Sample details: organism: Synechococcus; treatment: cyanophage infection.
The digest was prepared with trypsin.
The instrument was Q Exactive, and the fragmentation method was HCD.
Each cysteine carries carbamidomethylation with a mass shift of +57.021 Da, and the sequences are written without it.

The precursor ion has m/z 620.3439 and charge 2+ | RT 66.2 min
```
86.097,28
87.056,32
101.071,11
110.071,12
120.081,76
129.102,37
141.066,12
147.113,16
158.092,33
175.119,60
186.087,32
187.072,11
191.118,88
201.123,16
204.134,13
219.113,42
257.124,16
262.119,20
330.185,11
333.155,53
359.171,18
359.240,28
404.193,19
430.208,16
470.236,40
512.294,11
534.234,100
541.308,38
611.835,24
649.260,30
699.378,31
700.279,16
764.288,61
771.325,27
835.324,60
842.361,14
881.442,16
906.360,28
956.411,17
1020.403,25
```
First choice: RVVADQPDALR
Confidence: high
Matched intensity: 22%
Fragment annotation:
ion	m/z
y1	175.119
b5	541.308
y1-NH3	158.092
y6	699.378
Imm-L/I	86.097
y3	359.240
prec-NH3++	611.835
b8	881.442
Imm-Q	101.071